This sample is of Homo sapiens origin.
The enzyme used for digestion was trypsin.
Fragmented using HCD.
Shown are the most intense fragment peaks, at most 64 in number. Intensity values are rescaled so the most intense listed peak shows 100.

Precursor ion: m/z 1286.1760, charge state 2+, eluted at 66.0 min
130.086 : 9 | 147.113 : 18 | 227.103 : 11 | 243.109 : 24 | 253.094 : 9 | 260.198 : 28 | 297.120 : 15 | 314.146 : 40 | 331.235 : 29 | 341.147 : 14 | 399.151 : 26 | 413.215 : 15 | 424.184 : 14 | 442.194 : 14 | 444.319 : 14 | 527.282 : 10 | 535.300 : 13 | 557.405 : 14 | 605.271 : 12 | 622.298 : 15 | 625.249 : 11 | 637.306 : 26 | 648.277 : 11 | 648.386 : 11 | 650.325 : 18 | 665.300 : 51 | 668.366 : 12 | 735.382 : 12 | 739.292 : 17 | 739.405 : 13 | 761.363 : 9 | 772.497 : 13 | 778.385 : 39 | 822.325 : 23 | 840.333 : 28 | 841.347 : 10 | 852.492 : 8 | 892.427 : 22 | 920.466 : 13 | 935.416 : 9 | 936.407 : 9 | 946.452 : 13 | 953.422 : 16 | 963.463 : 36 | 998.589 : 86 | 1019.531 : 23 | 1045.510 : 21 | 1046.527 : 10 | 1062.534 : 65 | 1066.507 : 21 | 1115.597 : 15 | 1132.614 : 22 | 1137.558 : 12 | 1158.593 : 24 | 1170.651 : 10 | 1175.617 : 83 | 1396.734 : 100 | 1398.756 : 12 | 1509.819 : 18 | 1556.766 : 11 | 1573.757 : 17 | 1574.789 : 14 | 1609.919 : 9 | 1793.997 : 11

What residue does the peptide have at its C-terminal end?
K (lysine).

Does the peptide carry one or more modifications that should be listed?
Yes, it carries carbamylation on the N-terminus.

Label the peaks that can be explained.
y(1) 147.113, y(2) 260.198, y(3) 331.235, y(4) 444.319, y(5) 557.405, y(7) 772.497, y(9) 998.589, y(13) 1396.734, y(14) 1509.819, b(2) 243.109, b(3) 314.146, b(4) 413.215, b(6) 665.300, b(7) 778.385, b(8) 892.427, b(9) 963.463, b(10) 1062.534, b(11) 1175.617, b(15) 1573.757, y(1)-17 130.086, b(3)-17 297.120, b(6)-17 648.277, b(7)-17 761.363, b(10)-17 1045.510, b(11)-17 1158.593, a(6) 637.306, internal-PE 227.103, internal-DH 253.094, internal-PEN 341.147, internal-PEGD 399.151, internal-PENT 442.194, internal-PEGDPE 625.249, internal-PENTLL 668.366

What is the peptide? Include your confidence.
(carb)-QAAVDHINAVIPEGDPENTLLALK
Posterior probability: 0.99
Other contenders: n/a